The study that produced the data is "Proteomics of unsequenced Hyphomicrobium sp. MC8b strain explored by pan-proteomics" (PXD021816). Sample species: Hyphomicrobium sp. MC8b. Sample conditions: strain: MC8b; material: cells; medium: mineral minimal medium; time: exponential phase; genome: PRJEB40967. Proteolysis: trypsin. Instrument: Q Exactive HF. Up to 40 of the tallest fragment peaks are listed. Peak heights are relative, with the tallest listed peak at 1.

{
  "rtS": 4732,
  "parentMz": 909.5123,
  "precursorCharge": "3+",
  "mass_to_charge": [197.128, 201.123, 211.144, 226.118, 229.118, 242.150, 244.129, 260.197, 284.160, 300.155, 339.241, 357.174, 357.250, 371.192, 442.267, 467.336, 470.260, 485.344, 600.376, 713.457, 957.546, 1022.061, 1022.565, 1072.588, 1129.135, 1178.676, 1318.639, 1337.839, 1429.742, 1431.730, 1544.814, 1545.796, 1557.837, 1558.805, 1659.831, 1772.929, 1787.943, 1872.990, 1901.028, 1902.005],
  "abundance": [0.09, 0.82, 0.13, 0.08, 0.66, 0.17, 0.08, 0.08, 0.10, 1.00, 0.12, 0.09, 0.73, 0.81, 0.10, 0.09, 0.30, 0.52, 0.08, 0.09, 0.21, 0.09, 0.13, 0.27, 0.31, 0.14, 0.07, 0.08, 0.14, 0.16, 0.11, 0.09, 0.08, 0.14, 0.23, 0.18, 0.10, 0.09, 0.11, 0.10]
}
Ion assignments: none
Peptide call: no confident match